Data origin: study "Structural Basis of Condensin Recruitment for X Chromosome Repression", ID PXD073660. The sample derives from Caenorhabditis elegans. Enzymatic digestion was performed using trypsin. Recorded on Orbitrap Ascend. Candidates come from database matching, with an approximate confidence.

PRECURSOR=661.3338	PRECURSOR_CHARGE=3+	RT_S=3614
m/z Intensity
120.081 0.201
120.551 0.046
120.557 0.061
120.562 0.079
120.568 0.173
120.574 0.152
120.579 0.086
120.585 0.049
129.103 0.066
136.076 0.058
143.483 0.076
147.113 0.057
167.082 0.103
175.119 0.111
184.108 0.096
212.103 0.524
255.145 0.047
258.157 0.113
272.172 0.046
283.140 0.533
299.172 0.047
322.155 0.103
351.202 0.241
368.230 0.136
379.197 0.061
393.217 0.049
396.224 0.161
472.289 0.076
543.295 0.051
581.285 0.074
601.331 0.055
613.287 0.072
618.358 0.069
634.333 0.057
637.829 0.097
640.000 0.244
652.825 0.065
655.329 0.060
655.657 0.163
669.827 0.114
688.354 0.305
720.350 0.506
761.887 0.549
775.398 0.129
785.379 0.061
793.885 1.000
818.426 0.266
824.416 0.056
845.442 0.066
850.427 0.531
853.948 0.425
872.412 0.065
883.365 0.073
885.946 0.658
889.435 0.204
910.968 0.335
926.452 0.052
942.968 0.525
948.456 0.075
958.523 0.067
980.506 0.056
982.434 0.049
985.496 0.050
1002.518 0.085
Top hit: PNALFTLFNDRIEEM[Oxidation]R, firm, 99%
Monoisotopic mass: 1980.9727 Da; Explained intensity: 75%; Cleavages seen: 9 of 15; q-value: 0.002; Species: Caenorhabditis elegans
Assigned peaks:
  793.885 y12++
  885.946 y14++
  761.887 y12-CH4SO++
  283.140 b3
  850.427 y13++
  942.968 y15++
  212.103 b2
  720.350 y11++
  853.948 y14-CH4SO++
  910.968 y15-CH4SO++
  688.354 y11-CH4SO++
  818.426 y13-CH4SO++
  640.000 parent-CH4SO+++
  120.081 imm. F
  655.657 parent-NH3+++
  396.224 b4
  368.230 a4
  669.827 y10++
  258.157 y2-CH4SO
  175.119 y1
  322.155 y2
  637.829 y10-CH4SO++
  184.108 a2
  581.285 y9-CH4SO++
  613.287 y9++
  785.379 y12-NH3++
  379.197 b4-NH3
  655.329 parent-H2O+++
  543.295 b5
  255.145 a3
  299.172 int. NAL